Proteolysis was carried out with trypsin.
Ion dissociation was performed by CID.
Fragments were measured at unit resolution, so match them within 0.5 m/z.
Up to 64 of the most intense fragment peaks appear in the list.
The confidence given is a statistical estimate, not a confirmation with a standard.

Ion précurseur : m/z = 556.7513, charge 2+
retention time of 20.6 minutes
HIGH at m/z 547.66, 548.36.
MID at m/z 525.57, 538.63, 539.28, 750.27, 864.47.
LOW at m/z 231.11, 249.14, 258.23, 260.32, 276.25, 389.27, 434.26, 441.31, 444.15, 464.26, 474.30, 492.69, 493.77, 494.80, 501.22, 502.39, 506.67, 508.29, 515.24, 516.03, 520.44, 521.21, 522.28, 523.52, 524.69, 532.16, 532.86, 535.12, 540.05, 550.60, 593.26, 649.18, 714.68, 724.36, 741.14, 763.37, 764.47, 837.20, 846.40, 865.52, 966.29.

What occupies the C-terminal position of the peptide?
Lysine, written K.

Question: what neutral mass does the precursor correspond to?
1111.488 Da, where the mass equals 2 times (m/z − 1.00728).

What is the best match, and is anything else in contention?
M[Oxidation]TTNEMIEK
P(correct): 99%
Runners-up: n/a

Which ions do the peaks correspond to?
547.66 [prec-H2O 2+], 864.47 [y_7], 846.40 [y_7-H2O], 763.37 [y_6], 249.14 [b_2], 474.30 [y_8-H2O 2+], 520.44 [y_4], 764.47 [y_6 M+1], 865.52 [y_7 M+1]

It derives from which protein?
Metal-dependent carboxypeptidase (SAMN02745229_03509, A0A1M6DD44, Butyrivibrio fibrisolvens), residues 1 to 9.

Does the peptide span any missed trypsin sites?
No.